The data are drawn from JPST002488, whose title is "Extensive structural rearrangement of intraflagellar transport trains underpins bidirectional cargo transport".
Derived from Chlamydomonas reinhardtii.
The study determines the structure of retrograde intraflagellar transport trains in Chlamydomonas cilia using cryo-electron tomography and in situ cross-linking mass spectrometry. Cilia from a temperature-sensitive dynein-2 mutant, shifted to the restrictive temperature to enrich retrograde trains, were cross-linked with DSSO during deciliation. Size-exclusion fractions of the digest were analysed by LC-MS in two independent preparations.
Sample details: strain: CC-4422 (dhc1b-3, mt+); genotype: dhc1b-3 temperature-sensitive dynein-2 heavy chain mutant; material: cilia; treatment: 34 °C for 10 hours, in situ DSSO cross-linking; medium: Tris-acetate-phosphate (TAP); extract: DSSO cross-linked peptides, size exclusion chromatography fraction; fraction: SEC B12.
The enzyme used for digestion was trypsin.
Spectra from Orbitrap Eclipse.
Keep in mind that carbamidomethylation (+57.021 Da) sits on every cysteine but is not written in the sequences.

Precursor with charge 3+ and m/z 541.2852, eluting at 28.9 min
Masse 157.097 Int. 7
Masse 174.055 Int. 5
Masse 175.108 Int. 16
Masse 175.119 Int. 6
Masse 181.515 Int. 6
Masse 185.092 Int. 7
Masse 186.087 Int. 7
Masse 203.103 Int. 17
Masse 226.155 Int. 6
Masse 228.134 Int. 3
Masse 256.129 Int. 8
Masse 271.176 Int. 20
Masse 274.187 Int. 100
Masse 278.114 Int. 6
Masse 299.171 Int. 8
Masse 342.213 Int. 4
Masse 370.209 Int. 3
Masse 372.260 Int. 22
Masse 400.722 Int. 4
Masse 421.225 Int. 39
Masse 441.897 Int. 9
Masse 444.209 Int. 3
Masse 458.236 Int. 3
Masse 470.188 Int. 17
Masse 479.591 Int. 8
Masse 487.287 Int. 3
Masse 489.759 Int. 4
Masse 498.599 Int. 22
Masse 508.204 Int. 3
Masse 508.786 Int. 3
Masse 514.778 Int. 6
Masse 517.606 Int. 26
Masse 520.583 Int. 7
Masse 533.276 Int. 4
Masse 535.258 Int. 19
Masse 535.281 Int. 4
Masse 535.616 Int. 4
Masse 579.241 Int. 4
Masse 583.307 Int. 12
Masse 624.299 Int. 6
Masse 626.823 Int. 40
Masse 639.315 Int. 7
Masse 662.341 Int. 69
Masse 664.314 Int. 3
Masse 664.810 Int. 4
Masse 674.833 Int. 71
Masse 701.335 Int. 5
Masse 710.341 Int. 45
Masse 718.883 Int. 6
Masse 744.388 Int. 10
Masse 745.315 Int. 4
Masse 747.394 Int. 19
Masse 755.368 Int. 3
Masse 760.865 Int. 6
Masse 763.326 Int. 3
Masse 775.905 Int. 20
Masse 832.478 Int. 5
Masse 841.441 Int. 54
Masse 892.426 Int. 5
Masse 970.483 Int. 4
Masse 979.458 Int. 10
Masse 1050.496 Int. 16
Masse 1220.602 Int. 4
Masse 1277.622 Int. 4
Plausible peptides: {"AGGLASHLDRSPADVR": "99%"}
Chemical formula: C67H112N24O23 | Share of listed intensity explained: 56% | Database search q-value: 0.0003 | Protein: Flagellar associated protein (CHLRE_02g147050v5, A0A2K3E3N1) | Organism: Chlamydomonas reinhardtii | Observed mass: 1620.834 Da | Order taken from the database: P12-D14
Annotation:
Masse 157.097 Int. 7 "internal SP-CO"
Masse 174.055 Int. 5 "unknown"
Masse 175.108 Int. 16 "unknown"
Masse 175.119 Int. 6 "y1"
Masse 181.515 Int. 6 "unknown"
Masse 185.092 Int. 7 "internal SP"
Masse 186.087 Int. 7 "b3"
Masse 203.103 Int. 17 "unknown"
Masse 226.155 Int. 6 "unknown"
Masse 228.134 Int. 3 "internal GGL"
Masse 256.129 Int. 8 "internal SPA"
Masse 271.176 Int. 20 "a4"
Masse 274.187 Int. 100 "y2"
Masse 278.114 Int. 6 "unknown"
Masse 299.171 Int. 8 "b4"
Masse 342.213 Int. 4 "a5"
Masse 370.209 Int. 3 "b5"
Masse 372.260 Int. 22 "unknown"
Masse 400.722 Int. 4 "y7²⁺"
Masse 421.225 Int. 39 "unknown"
Masse 441.897 Int. 9 "unknown"
Masse 444.209 Int. 3 "unknown"
Masse 458.236 Int. 3 "y8²⁺"
Masse 470.188 Int. 17 "unknown"
Masse 479.591 Int. 8 "y13³⁺"
Masse 487.287 Int. 3 "unknown"
Masse 489.759 Int. 4 "b10²⁺"
Masse 498.599 Int. 22 "y14³⁺"
Masse 508.204 Int. 3 "unknown"
Masse 508.786 Int. 3 "unknown"
Masse 514.778 Int. 6 "y9²⁺"
Masse 517.606 Int. 26 "y15³⁺"
Masse 520.583 Int. 7 "unknown"
Masse 533.276 Int. 4 "b11²⁺"
Masse 535.258 Int. 19 "unknown"
Masse 535.281 Int. 4 "precursor-H2O³⁺"
Masse 535.616 Int. 4 "precursor-H2O³⁺ iso1"
Masse 579.241 Int. 4 "unknown"
Masse 583.307 Int. 12 "y10²⁺"
Masse 624.299 Int. 6 "unknown"
Masse 626.823 Int. 40 "y11²⁺"
Masse 639.315 Int. 7 "unknown"
Masse 662.341 Int. 69 "y12²⁺"
Masse 664.314 Int. 3 "unknown"
Masse 664.810 Int. 4 "unknown"
Masse 674.833 Int. 71 "b14²⁺"
Masse 701.335 Int. 5 "unknown"
Masse 710.341 Int. 45 "unknown"
Masse 718.883 Int. 6 "y13²⁺"
Masse 744.388 Int. 10 "unknown"
Masse 745.315 Int. 4 "unknown"
Masse 747.394 Int. 19 "y14²⁺"
Masse 755.368 Int. 3 "unknown"
Masse 760.865 Int. 6 "unknown"
Masse 763.326 Int. 3 "unknown"
Masse 775.905 Int. 20 "y15²⁺"
Masse 832.478 Int. 5 "unknown"
Masse 841.441 Int. 54 "unknown"
Masse 892.426 Int. 5 "unknown"
Masse 970.483 Int. 4 "unknown"
Masse 979.458 Int. 10 "unknown"
Masse 1050.496 Int. 16 "unknown"
Masse 1220.602 Int. 4 "unknown"
Masse 1277.622 Int. 4 "unknown"